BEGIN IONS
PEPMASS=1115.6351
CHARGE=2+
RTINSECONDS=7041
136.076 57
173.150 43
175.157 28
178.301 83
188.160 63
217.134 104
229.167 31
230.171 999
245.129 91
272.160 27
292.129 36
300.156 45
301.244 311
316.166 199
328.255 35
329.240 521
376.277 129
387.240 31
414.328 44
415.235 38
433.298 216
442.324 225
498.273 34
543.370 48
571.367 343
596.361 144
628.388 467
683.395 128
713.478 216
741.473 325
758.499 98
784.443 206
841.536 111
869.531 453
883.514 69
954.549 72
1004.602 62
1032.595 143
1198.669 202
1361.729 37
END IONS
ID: (tmt)-VLEGLQYPFAVTSYGK(tmt) (99%)
Elemental formula: C100[13C]8H166N20[15N]2O28
Intensity explained: 93%
Bond coverage: 14 of 15
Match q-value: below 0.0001
Stretches of unproven order: P8-F9
Annotated peaks:
- 136.076: immonium Y
- 217.134: int(PF-28)
- 230.171: cleaved tag
- 245.129: int(PF)
- 272.160: int(AVT)
- 292.129: int(QY)
- 300.156: int(LEG)
- 301.244: a(1)
- 316.166: int(PFA)
- 329.240: b(1)
- 376.277: y(1)
- 414.328: a(2)
- 415.235: int(PFAV)
- 433.298: y(2)
- 442.324: b(2)
- 543.370: a(3)
- 571.367: b(3)
- 596.361: y(3)
- 628.388: b(4)
- 683.395: y(4)
- 713.478: a(5)
- 741.473: b(5)
- 784.443: y(5)
- 841.536: a(6)
- 869.531: b(6)
- 883.514: y(6)
- 954.549: y(7)
- 1004.602: a(7)
- 1032.595: b(7)
- 1198.669: y(9)
- 1361.729: y(10)

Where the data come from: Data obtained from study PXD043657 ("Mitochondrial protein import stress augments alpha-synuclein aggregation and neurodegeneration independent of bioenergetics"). The specimen is from Mus musculus. The sample: material: spinal cord, Triton X-100 insoluble fraction; extract: 0.5% Triton X-100 insoluble fraction. Protein digestion was performed with trypsin. Which instrument? Orbitrap Fusion Lumos.